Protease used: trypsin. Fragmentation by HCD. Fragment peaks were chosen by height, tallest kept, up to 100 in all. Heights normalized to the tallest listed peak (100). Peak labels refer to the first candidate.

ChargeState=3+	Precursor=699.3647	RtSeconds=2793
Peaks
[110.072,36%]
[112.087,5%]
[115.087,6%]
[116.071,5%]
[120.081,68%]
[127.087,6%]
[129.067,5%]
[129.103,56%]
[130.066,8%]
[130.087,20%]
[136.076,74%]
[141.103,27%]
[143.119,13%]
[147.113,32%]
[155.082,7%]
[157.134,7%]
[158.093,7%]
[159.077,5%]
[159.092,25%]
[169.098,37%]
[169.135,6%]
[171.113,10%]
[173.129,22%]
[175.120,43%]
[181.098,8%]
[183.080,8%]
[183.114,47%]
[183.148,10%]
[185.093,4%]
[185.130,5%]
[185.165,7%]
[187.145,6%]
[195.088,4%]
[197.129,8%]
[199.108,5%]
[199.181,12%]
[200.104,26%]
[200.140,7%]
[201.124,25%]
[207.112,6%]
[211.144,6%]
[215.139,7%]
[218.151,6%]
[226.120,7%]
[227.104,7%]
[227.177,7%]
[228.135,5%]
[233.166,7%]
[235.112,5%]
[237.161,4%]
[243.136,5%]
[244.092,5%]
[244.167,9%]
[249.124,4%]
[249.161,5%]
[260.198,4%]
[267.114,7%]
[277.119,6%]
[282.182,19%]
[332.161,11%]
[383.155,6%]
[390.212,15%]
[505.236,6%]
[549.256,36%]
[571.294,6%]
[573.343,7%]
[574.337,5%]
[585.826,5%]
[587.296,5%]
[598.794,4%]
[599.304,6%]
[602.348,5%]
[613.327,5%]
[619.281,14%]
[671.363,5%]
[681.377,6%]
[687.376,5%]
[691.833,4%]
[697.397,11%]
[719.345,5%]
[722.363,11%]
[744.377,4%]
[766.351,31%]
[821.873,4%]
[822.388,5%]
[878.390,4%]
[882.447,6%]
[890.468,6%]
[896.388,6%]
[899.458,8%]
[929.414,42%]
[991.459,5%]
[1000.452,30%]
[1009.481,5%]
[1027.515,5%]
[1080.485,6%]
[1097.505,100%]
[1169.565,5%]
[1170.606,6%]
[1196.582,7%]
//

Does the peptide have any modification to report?
No, there is none to report.

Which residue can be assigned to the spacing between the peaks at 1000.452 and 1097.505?
The interval measures 97.053 and matches proline (P), residue mass 97.053.

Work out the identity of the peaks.
y1 175.120, y3 390.212, y4 505.236, y5 619.281, y6 766.351, y7 929.414, y8 1000.452, y9 1097.505, y9++ 549.256, y10 1196.582, y10++ 598.794, y1-NH3 158.093, y9-NH3 1080.485, int. PAY 332.161, imm R-NH3 112.087, imm F 120.081, imm Y 136.076

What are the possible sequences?
  STVKNAVVTVPAYFNDSQR [very strong, 99%]

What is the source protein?
Heat shock cognate 70 kDa protein (CFC21_064546, A0A9R1KKA4), residues 141 to 159; the same sequence is also encoded elsewhere (other genes: 3).